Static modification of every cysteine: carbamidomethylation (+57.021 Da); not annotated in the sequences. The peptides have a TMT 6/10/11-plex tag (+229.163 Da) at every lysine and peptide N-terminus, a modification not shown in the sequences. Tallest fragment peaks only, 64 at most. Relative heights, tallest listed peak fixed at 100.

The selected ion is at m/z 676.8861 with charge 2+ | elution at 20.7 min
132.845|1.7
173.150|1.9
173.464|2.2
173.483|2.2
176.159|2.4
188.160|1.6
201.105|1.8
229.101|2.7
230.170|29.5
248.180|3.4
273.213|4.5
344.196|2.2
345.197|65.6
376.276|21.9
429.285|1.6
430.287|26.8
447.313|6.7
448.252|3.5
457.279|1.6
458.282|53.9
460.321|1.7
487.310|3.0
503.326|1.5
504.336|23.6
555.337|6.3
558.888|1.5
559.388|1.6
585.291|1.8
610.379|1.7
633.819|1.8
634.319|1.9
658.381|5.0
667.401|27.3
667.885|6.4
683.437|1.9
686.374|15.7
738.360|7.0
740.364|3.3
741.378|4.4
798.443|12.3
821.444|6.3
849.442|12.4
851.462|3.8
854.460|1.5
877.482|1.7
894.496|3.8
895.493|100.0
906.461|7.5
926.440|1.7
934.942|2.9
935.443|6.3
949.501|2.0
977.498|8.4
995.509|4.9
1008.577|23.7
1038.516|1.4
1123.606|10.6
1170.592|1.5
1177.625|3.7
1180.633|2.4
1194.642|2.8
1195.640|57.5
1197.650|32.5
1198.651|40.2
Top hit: DLPMYGAK (0.99)
PTMs: only the fixed ones
Precursor error: +0.1 ppm
Share of listed intensity explained: 67%
Cleavages seen: 7 of 7
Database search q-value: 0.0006
Protein match: Fibrocystin-L (CHLRE_07g340450v5, A0A2K3DKH4)
Protein positions: 2406-2413
Protein's organism: Chlamydomonas reinhardtii
Measured neutral mass: 1351.758 Da
Order not shown by the fragments: none
Fragment annotation:
132.845|1.7 = none
173.150|1.9 = none
173.464|2.2 = none
173.483|2.2 = none
176.159|2.4 = none
188.160|1.6 = none
201.105|1.8 = internal PM-CO
229.101|2.7 = internal PM
230.170|29.5 = whole tag
248.180|3.4 = none
273.213|4.5 = none
344.196|2.2 = none
345.197|65.6 = b1
376.276|21.9 = y1
429.285|1.6 = none
430.287|26.8 = a2
447.313|6.7 = y2
448.252|3.5 = y6++
457.279|1.6 = none
458.282|53.9 = b2
460.321|1.7 = none
487.310|3.0 = y3-NH3
503.326|1.5 = none
504.336|23.6 = y3
555.337|6.3 = b3
558.888|1.5 = none
559.388|1.6 = none
585.291|1.8 = none
610.379|1.7 = none
633.819|1.8 = none
634.319|1.9 = none
658.381|5.0 = a4
667.401|27.3 = y4
667.885|6.4 = precursor-H2O++
683.437|1.9 = none
686.374|15.7 = b4
738.360|7.0 = none
740.364|3.3 = none
741.378|4.4 = none
798.443|12.3 = y5
821.444|6.3 = a5
849.442|12.4 = b5
851.462|3.8 = none
854.460|1.5 = none
877.482|1.7 = none
894.496|3.8 = none
895.493|100.0 = y6
906.461|7.5 = b6
926.440|1.7 = none
934.942|2.9 = none
935.443|6.3 = none
949.501|2.0 = a7
977.498|8.4 = b7
995.509|4.9 = none
1008.577|23.7 = y7
1038.516|1.4 = none
1123.606|10.6 = none
1170.592|1.5 = none
1177.625|3.7 = none
1180.633|2.4 = none
1194.642|2.8 = none
1195.640|57.5 = none
1197.650|32.5 = none
1198.651|40.2 = none

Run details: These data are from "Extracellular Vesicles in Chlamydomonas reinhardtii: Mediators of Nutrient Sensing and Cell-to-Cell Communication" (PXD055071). Species sampled: Chlamydomonas reinhardtii. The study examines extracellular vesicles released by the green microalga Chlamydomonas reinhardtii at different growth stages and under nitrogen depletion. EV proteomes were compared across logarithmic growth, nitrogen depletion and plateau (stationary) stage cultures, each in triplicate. Experimental condition: material: extracellular vesicles from culture medium. Cleavage enzyme: trypsin. Instrument used: Orbitrap Fusion. Fragmentation used: HCD.